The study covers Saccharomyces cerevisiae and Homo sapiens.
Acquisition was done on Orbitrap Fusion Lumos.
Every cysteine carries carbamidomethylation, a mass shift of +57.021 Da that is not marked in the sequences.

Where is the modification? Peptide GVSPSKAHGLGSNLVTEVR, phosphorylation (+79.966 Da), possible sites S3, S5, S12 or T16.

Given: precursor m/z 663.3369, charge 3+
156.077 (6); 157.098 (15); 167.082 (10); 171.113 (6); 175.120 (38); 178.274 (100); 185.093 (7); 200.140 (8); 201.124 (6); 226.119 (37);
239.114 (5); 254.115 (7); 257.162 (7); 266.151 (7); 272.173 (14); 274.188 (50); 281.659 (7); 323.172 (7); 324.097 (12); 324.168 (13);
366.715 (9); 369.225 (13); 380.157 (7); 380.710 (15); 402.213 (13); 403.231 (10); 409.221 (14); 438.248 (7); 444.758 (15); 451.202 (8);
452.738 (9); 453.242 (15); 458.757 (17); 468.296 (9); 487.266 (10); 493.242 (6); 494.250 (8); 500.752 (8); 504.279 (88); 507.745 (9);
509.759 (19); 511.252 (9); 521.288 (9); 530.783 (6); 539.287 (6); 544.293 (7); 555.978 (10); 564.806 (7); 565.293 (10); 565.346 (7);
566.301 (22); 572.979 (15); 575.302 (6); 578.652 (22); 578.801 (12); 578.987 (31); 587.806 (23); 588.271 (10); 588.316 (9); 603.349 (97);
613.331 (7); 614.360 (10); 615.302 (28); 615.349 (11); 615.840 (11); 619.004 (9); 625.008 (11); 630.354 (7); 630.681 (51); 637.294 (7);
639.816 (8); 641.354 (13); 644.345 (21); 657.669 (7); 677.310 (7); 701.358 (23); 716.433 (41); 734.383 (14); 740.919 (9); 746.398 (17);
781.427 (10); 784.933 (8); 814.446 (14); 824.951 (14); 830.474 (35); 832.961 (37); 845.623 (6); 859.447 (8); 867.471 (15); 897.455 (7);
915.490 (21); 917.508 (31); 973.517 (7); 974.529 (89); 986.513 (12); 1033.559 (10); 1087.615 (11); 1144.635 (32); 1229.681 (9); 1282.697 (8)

The modification resides on S3; written in full, GVS[Phospho]PSKAHGLGSNLVTEVR. The modification must be on S3, not on S5, to fit b3 at 324.097 and y16++ at 832.961. It is S3, and not S12, that fits y12++ at 641.354, y16++ at 832.961 and y11 at 1144.635. The evidence from y4 at 504.279, y5 at 603.349 and y6 at 716.433 fits S3 and not T16.

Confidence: 0.99
Annotated peaks: 157.098 [b2]; 167.082 [internal PS-H2O]; 171.113 [internal GL]; 175.120 [y1]; 185.093 [internal PS]; 200.140 [internal KA]; 201.124 [internal VT]; 226.119 [b3-H3PO4]; 257.162 [y2-NH3]; 274.188 [y2]; 323.172 [b4-H3PO4]; 324.097 [b3]; 402.213 [b9-H3PO4++]; 403.231 [y3]; 451.202 [b9++]; 458.757 [b10-H3PO4++]; 504.279 [y4]; 507.745 [b10++]; 521.288 [internal PSKAH]; 530.783 [b12-H3PO4++]; 587.806 [b13-H3PO4++]; 588.316 [b13-H3PO4++ iso1]; 603.349 [y5]; 630.681 [precursor-H3PO4+++]; 641.354 [y12++]; 644.345 [b14-H3PO4++]; 657.669 [precursor-NH3+++]; 716.433 [y6]; 740.919 [y14++]; 746.398 [b8-H3PO4]; 830.474 [y7]; 832.961 [y16++]; 867.471 [y17-H3PO4++]; 917.508 [y8]; 973.517 [b11-H3PO4]; 974.529 [y9]; 1087.615 [y10]; 1144.635 [y11]